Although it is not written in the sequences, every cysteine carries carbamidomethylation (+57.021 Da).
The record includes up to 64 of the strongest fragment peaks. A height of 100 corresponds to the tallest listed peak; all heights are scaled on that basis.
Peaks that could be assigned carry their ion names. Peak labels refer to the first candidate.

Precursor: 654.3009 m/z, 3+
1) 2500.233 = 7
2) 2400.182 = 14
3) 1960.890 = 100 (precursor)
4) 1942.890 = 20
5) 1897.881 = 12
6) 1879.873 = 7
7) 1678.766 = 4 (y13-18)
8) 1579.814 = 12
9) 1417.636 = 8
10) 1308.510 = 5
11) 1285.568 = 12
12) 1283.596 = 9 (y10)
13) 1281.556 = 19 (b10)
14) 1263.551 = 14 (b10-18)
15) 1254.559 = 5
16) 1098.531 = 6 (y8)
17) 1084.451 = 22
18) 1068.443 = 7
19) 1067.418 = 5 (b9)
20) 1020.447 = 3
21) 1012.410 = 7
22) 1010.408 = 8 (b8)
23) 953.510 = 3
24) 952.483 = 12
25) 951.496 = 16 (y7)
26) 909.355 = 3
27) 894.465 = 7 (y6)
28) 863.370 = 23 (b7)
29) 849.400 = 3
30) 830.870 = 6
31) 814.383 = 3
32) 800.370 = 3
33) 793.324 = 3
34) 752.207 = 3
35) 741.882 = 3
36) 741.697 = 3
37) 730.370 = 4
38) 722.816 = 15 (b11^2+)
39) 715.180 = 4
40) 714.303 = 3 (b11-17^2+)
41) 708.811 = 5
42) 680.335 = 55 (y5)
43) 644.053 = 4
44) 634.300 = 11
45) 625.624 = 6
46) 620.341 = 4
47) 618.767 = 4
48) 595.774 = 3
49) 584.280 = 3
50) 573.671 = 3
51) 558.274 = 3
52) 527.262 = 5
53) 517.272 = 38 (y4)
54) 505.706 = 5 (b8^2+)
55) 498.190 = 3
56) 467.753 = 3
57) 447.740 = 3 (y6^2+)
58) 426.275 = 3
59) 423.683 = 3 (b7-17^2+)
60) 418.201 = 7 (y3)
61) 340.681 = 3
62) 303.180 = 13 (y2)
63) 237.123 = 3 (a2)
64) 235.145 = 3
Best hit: TYEHFNAM[+15.9949]GK[+86.0368]YVDQR, probability 90%
Theoretical neutral mass: 1959.8785 Da
Error: +1.2 ppm
Matched intensity: 58%
Bonds covered: 8 of 14
Protein match: NADPH--cytochrome P450 reductase (Por, P37040)
Protein positions: 177-191
Measured neutral mass: 1959.881 Da

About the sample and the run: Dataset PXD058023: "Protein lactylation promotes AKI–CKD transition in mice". The sample was obtained from Mus musculus. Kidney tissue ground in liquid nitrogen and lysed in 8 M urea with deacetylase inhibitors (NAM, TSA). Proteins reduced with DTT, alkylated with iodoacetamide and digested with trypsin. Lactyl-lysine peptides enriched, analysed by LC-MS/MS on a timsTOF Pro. Recorded for this sample: material: kidney. Proteins were proteolysed with trypsin. The measurements were made on timsTOF Pro. Where isotope peaks gave a fragment's charge, it was converted to its singly charged m/z.